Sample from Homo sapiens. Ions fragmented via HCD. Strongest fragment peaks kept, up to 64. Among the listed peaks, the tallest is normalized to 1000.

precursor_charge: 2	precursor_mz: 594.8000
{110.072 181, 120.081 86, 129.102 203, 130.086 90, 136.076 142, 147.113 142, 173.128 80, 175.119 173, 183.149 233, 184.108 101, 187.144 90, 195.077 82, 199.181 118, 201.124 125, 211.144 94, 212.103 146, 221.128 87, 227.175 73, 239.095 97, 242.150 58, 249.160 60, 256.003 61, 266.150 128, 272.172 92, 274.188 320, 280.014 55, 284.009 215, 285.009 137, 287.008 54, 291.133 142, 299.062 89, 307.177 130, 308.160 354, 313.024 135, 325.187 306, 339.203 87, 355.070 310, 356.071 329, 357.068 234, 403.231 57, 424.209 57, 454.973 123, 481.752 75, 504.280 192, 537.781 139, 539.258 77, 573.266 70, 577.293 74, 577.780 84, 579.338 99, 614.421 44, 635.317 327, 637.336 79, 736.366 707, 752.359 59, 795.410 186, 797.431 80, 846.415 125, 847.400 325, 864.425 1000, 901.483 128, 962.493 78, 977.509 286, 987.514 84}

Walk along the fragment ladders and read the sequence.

The precursor at m/z 594.8000 with charge 2+ has a neutral mass of 1187.585 Da.

We read the y series from the C-terminus, starting from water plus a proton (19.018):
y1 175.119: +156.101 = R
y2 274.188: +99.069 = V
y3 403.231: +129.043 = E
y4 504.280: +101.049 = T
y5 635.317: +131.037 = M
y6 736.366: +101.049 = T
y7 864.425: +128.059 = Q
y8 977.509: +113.084 = L/I
Last y -> MH+ (whole peptide): 211.08 = a mass that would fit N + P

b ladder, starting at 1.007 for a proton, read from the N-terminus:
b2 212.103: +211.096 = a mass that would fit N + P
b3 325.187: +113.084 = L/I

These singly charged ions give only part of the sequence: [211.096]LQTMTEVR. Any L could be I.

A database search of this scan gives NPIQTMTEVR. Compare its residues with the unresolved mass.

211.096: NP, 211.096 by calculation
Total: 1187.597 Da calculated, 1187.585 Da from the precursor.

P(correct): 0.90
Fragment matches:
- y1, 175.119
- internal PI-CO, 183.149
- a2, 184.108
- b2-NH3, 195.077
- internal PI, 211.144
- b2, 212.103
- internal IQ, 242.150
- y2, 274.188
- b3-H2O, 307.177
- b3-NH3, 308.160
- b3, 325.187
- internal PIQ, 339.203
- y3, 403.231
- y4, 504.280
- y9(2+), 537.781
- y5, 635.317
- y6, 736.366
- y7-H2O, 846.415
- y7-NH3, 847.400
- y7, 864.425
- y8, 977.509